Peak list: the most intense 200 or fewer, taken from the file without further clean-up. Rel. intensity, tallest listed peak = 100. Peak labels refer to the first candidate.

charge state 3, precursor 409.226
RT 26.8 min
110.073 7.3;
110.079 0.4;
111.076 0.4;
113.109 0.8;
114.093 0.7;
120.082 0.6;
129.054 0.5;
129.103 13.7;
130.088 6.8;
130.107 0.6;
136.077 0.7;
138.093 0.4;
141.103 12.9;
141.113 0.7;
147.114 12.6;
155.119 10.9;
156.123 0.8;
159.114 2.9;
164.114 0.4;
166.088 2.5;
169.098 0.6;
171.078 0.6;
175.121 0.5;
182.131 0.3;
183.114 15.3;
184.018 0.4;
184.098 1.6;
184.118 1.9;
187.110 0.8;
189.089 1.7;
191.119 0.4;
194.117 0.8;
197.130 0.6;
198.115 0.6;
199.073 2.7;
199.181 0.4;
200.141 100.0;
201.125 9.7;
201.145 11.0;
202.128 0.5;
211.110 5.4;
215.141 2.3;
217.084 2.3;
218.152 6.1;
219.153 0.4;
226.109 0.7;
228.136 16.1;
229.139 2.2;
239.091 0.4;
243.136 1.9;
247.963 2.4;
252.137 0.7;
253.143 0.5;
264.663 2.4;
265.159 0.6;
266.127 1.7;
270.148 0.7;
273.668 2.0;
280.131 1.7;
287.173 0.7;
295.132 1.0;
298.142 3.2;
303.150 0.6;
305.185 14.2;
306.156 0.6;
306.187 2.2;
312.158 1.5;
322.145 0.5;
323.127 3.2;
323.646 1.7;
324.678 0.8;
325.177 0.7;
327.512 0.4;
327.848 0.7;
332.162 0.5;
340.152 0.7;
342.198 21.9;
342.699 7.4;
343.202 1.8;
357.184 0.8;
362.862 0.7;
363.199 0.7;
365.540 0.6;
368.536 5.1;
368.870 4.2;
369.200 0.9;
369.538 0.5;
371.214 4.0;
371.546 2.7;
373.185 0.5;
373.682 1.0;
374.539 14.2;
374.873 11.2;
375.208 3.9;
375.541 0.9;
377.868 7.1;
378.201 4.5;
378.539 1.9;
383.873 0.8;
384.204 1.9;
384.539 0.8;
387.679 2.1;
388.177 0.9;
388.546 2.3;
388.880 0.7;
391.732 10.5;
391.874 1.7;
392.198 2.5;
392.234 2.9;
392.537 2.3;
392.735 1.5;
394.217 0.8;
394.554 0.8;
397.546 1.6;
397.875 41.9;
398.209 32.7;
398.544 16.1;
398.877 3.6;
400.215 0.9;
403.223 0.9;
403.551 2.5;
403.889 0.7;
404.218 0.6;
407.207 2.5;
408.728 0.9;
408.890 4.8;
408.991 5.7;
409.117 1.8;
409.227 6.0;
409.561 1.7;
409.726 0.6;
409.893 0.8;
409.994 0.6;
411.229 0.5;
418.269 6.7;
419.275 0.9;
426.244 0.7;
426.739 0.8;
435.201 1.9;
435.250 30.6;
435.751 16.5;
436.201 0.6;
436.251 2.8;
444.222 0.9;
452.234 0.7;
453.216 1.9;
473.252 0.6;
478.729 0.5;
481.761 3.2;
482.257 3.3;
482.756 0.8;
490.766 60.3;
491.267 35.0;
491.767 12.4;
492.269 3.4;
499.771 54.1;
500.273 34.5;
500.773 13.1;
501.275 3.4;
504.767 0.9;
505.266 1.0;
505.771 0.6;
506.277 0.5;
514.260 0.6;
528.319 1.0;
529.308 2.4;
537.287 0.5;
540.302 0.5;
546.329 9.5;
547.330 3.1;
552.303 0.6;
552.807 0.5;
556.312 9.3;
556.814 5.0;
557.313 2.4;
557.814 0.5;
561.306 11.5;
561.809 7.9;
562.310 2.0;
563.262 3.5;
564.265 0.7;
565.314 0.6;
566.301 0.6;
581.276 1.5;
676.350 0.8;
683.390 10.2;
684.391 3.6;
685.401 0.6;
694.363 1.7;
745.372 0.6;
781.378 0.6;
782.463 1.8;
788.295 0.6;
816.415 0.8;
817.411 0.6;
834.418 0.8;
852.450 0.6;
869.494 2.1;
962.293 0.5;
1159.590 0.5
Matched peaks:
- y1, 147.114
- y2, 218.152
- y3, 305.185
- y4, 418.269
- y5, 546.329
- y5²⁺, 273.668
- y6, 683.390
- y6²⁺, 342.198
- y7, 782.463
- y7²⁺, 391.732
- y8, 869.494
- y8²⁺, 435.250
- y9²⁺, 499.771
- y10²⁺, 556.312
- y10³⁺, 371.214
- b2, 228.136
- b3, 357.184
- b9²⁺, 504.767
- y1-H2O, 129.103
- y1-NH3, 130.088
- y2-NH3, 201.125
- y3-H2O, 287.173
- y5-H2O, 528.319
- y5-NH3, 529.308
- y5-H2O²⁺, 264.663
- y8-H2O²⁺, 426.244
- y8-NH3²⁺, 426.739
- y9-H2O²⁺, 490.766
- b2-NH3, 211.110
- b3-NH3, 340.152
- b6-NH3²⁺, 332.162
- a2, 200.141
- prec-H2O³⁺, 403.223
- prec-NH3³⁺, 403.551
- prec³⁺, 409.227
- int. SV-CO, 159.114
- int. SV-H2O, 169.098
- int. SV, 187.110
- int. ES-CO, 189.089
- int. ES-H2O, 199.073
- int. IE-CO, 215.141
- int. ES, 217.084
- int. IE, 243.136
- int. HQ, 266.127
- int. ESVH, 453.216
- immonium H, 110.073
- immonium H isotope, 111.076
- y1-H2O isotope, 130.107
- a2 isotope, 201.145
- y2-NH3 isotope, 202.128
- y2 isotope, 219.153
- b2 isotope, 229.139
- y3 isotope, 306.187
- y6²⁺ isotope, 342.699
- y6²⁺ 2nd isotope, 343.202
- y10³⁺ isotope, 371.546
- y7²⁺ isotope, 392.234
- y7²⁺ 2nd isotope, 392.735
- prec-NH3³⁺ isotope, 403.889
- prec³⁺ isotope, 409.561
- prec³⁺ 2nd isotope, 409.893
- y4 isotope, 419.275
- y8²⁺ isotope, 435.751
- y8²⁺ 2nd isotope, 436.251
- y9-H2O²⁺ isotope, 491.267
- y9-H2O²⁺ 2nd isotope, 491.767
- y9-H2O²⁺ 3rd isotope, 492.269
- y9²⁺ isotope, 500.273
- y9²⁺ 2nd isotope, 500.773
- y9²⁺ 3rd isotope, 501.275
- b9²⁺ isotope, 505.266
- b9²⁺ 2nd isotope, 505.771
- b9²⁺ 3rd isotope, 506.277
- y5 isotope, 547.330
- y10²⁺ isotope, 556.814
- y10²⁺ 2nd isotope, 557.313
- y10²⁺ 3rd isotope, 557.814
- y6 isotope, 684.391
- y6 2nd isotope, 685.401
Proposed sequence: NIESVHQISAK
Confidence: very high
Alternative assignments: none found
Elemental formula: C52H88N16O18
Calculated monoisotopic mass: 1224.6463 Da
Backbone bonds with an ion: 10 of 10
Organism: Homo sapiens

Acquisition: The analysed material came from Homo sapiens. Fragment ions were generated by HCD.